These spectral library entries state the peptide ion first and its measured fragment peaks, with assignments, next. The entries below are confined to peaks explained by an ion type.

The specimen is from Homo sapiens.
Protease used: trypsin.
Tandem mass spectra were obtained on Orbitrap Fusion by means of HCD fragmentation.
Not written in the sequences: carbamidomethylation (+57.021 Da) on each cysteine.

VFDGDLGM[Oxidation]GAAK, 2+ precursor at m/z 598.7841
	peak_mz: 120.081 i: 74 ann: Imm-F
	peak_mz: 129.102 i: 3 ann: y1-18
	peak_mz: 147.113 i: 3 ann: y1
	peak_mz: 218.150 i: 3 ann: y2
	peak_mz: 219.149 i: 100 ann: a2
	peak_mz: 235.107 i: 8 ann: internal-FD-28
	peak_mz: 247.144 i: 19 ann: b2
	peak_mz: 263.102 i: 12 ann: internal-FD
	peak_mz: 288.083 i: 8 ann: internal-DGD
	peak_mz: 346.208 i: 14 ann: y4
	peak_mz: 435.152 i: 4 ann: internal-FDGD
	peak_mz: 486.265 i: 17 ann: y6-64
	peak_mz: 516.208 i: 2 ann: b5-18
	peak_mz: 550.265 i: 34 ann: y6
	peak_mz: 663.349 i: 30 ann: y7
	peak_mz: 771.401 i: 24 ann: y9-64
	peak_mz: 778.378 i: 13 ann: y8
	peak_mz: 835.398 i: 43 ann: y9
	peak_mz: 886.426 i: 91 ann: y10-64
	peak_mz: 932.414 i: 4 ann: y10-18
	peak_mz: 950.423 i: 93 ann: y10
	peak_mz: 1033.489 i: 15 ann: y11-64
	peak_mz: 1097.491 i: 22 ann: y11
Chance of being right: 99%

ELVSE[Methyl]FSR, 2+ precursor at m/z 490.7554
	peak_mz: 158.092 i: 1 ann: y1-17
	peak_mz: 159.113 i: 3 ann: internal-VS-28
	peak_mz: 169.096 i: 1 ann: internal-VS-18
	peak_mz: 175.119 i: 6 ann: y1
	peak_mz: 187.107 i: 3 ann: internal-VS
	peak_mz: 203.102 i: 4 ann: internal-SE[Methyl]-28
	peak_mz: 215.139 i: 46 ann: a2
	peak_mz: 225.123 i: 6 ann: b2-18
	peak_mz: 231.097 i: 5 ann: internal-SE[Methyl]
	peak_mz: 235.106 i: 1 ann: internal-FS
	peak_mz: 243.133 i: 16 ann: b2
	peak_mz: 245.124 i: 3 ann: y2-17
	peak_mz: 262.150 i: 7 ann: y2
	peak_mz: 267.636 i: 1 ann: y4-18^2
	peak_mz: 324.191 i: 3 ann: b3-18
	peak_mz: 378.166 i: 2 ann: internal-SE[Methyl]F
	peak_mz: 392.192 i: 5 ann: y3-17
	peak_mz: 409.219 i: 21 ann: y3
	peak_mz: 552.277 i: 18 ann: y4
	peak_mz: 621.297 i: 4 ann: y5-18
	peak_mz: 639.309 i: 100 ann: y5
	peak_mz: 720.367 i: 3 ann: y6-18
	peak_mz: 738.377 i: 54 ann: y6
	peak_mz: 851.459 i: 2 ann: y7
Chance of being right: 90%

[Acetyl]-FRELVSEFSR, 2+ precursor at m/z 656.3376
	peak_mz: 120.080 i: 2 ann: Imm-F
	peak_mz: 158.092 i: 2 ann: y1-17
	peak_mz: 162.091 i: 2 ann: a1
	peak_mz: 175.119 i: 5 ann: y1
	peak_mz: 245.124 i: 2 ann: y2-17
	peak_mz: 328.176 i: 2 ann: b2-18
	peak_mz: 392.191 i: 1 ann: y3-17
	peak_mz: 409.218 i: 5 ann: y3
	peak_mz: 458.204 i: 3 ann: b3-17
	peak_mz: 561.799 i: 2 ann: y9^2
	peak_mz: 625.293 i: 7 ann: y5
	peak_mz: 647.332 i: 100 ann: p-18^2
	peak_mz: 669.372 i: 2 ann: b5-18
	peak_mz: 687.383 i: 2 ann: b5
	peak_mz: 724.362 i: 5 ann: y6
	peak_mz: 837.446 i: 5 ann: y7
	peak_mz: 885.446 i: 6 ann: b7-18
	peak_mz: 903.454 i: 6 ann: b7
	peak_mz: 948.478 i: 2 ann: y8-18
	peak_mz: 966.487 i: 14 ann: y8
	peak_mz: 1032.511 i: 2 ann: b8-18
	peak_mz: 1050.524 i: 2 ann: b8
	peak_mz: 1119.545 i: 2 ann: b9-18
	peak_mz: 1137.558 i: 3 ann: b9
Chance of being right: 85%

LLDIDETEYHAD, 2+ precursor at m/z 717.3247
	peak_mz: 110.071 i: 8 ann: Imm-H
	peak_mz: 199.180 i: 100 ann: a2
	peak_mz: 201.123 i: 27 ann: internal-LD-28
	peak_mz: 209.102 i: 12 ann: internal-HA
	peak_mz: 227.175 i: 45 ann: b2
	peak_mz: 229.117 i: 15 ann: internal-LD
	peak_mz: 245.076 i: 3 ann: internal-DE
	peak_mz: 301.129 i: 14 ann: internal-YH
	peak_mz: 342.140 i: 50 ann: y3
	peak_mz: 342.201 i: 71 ann: b3
	peak_mz: 344.143 i: 4 ann: internal-DID
	peak_mz: 505.204 i: 25 ann: y4
	peak_mz: 531.220 i: 3 ann: internal-TEYH
	peak_mz: 634.243 i: 11 ann: y5
	peak_mz: 735.294 i: 26 ann: y6
	peak_mz: 846.321 i: 20 ann: y7-18
	peak_mz: 864.336 i: 25 ann: y7
	peak_mz: 961.353 i: 8 ann: y8-18
	peak_mz: 979.362 i: 71 ann: y8
	peak_mz: 1074.434 i: 13 ann: y9-18
	peak_mz: 1092.446 i: 28 ann: y9
	peak_mz: 1189.459 i: 8 ann: y10-18
	peak_mz: 1207.473 i: 79 ann: y10
	peak_mz: 1320.557 i: 12 ann: y11
Chance of being right: 99%